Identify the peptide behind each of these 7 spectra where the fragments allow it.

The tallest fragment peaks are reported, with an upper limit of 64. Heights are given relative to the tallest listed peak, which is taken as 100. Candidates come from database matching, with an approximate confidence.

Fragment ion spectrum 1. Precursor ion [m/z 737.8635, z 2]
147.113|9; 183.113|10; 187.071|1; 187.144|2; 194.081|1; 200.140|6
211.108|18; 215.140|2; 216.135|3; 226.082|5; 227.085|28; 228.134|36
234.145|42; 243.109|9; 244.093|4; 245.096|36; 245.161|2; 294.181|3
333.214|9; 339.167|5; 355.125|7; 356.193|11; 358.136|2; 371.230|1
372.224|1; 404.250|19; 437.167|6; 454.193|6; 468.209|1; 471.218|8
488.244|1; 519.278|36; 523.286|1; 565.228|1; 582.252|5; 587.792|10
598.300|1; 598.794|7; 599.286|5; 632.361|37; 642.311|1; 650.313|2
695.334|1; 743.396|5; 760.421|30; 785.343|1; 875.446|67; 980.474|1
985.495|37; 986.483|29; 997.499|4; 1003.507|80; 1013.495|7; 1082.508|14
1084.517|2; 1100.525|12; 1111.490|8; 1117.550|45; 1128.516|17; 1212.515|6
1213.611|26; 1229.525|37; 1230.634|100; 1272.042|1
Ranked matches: unidentified

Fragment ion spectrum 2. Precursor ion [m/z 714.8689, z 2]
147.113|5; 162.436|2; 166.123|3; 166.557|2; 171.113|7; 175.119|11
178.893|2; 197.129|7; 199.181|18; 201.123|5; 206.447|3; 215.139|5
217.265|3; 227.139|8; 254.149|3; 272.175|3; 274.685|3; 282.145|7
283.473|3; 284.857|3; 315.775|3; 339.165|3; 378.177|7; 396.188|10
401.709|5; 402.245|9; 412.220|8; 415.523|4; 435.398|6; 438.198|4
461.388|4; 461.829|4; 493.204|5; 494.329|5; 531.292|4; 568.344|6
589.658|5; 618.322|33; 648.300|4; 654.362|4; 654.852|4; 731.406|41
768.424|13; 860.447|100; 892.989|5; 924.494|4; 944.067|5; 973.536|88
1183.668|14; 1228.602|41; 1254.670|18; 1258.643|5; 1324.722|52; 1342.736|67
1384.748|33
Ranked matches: unassigned

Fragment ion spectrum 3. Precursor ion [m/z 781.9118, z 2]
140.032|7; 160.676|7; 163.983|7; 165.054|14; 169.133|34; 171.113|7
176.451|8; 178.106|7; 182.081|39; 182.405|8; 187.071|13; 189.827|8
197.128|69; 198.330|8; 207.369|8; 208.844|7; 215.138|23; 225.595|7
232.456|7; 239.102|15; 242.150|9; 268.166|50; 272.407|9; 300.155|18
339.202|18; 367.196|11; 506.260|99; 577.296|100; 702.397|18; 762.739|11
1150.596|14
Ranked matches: not identified

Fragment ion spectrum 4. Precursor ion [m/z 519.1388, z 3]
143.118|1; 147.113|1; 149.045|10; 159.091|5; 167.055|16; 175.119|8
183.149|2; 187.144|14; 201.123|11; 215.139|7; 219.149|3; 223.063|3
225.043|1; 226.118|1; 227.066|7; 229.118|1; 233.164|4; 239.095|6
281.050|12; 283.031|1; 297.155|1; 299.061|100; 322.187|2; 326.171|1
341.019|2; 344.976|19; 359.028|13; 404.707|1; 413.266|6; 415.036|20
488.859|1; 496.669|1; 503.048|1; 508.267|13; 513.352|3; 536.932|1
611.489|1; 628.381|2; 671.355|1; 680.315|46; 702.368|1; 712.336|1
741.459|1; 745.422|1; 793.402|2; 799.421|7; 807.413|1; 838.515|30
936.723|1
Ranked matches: no peptide assigned

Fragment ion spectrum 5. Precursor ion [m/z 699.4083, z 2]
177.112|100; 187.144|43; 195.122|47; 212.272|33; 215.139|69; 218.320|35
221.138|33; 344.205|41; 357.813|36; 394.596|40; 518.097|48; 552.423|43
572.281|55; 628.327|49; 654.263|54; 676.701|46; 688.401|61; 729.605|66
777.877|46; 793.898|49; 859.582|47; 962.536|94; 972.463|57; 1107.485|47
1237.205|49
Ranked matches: not identified

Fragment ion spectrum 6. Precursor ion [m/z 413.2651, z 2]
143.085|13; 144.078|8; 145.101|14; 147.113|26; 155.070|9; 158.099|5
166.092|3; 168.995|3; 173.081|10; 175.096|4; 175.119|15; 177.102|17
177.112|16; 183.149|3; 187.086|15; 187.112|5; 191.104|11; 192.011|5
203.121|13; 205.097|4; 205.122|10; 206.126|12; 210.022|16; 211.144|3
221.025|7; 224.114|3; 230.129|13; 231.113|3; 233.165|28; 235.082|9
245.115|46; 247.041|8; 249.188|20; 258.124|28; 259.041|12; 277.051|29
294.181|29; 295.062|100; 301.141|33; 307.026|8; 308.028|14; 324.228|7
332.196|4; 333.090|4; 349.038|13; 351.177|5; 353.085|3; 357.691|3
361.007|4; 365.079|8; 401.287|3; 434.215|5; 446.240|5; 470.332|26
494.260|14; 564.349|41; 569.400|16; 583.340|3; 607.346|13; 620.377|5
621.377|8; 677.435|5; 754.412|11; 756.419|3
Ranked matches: unknown

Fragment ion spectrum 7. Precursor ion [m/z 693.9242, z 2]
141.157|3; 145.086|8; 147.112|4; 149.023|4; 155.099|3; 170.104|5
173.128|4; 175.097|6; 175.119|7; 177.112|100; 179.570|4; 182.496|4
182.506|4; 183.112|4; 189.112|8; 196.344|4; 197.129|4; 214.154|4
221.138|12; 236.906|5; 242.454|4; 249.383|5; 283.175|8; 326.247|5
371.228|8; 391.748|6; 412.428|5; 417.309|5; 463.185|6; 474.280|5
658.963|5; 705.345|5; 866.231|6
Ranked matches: not identified

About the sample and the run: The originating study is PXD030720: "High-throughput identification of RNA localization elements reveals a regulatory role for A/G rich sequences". The sample under study is from Mus musculus. Desthiobiotinylated in vitro transcribed RNA probes on streptavidin beads incubated with differentiated CAD or N2a cell lysate; eluates TCA-precipitated, microwave-assisted trypsin digestion; nanoAcquity UPLC with Q Exactive, HCD; MaxQuant label-free. Cleavage enzyme: trypsin. Spectra from Q Exactive HF. Peaks come from MaxQuant's processed lists, in which most multiply charged fragments are given as 1+.